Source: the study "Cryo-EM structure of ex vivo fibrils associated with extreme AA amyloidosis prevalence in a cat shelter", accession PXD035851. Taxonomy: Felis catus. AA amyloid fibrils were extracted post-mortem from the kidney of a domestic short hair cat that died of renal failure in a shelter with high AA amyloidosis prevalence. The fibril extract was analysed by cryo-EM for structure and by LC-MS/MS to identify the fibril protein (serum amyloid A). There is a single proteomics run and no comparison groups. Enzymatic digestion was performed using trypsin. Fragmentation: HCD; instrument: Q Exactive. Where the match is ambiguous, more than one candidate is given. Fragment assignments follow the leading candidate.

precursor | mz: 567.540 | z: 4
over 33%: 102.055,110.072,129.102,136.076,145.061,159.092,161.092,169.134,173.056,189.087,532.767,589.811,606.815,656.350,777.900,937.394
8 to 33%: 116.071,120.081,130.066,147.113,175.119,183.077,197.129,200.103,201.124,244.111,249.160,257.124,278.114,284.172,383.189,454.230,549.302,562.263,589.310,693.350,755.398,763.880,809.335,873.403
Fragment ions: 102.055 = imm. E | 110.072 = imm. H | 129.102 = y1-H2O | 147.113 = y1 | 159.092 = imm. W | 161.092 = a2 | 189.087 = b2 | 200.103 = internal-AAG | 284.172 = y2 | 454.230 = internal-PVADA | 549.302 = y9^2 | 606.815 = y10^2 | 656.350 = y11^2 | 777.900 = y13^2
Call: TSPVADAAGWVDVDKETLQHK
Match probability: 90%
Close rivals: none found
Mods: none
Elemental formula: C99H155N27O34
Calculated mass: 2266.1230 Da
Share of listed intensity explained: 42%
Bonds covered: 7 of 20
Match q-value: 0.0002
Source protein: FAD/NAD(P)-binding domain-containing protein (CBLIF, A0ABI7X8H4)
Location: 383-403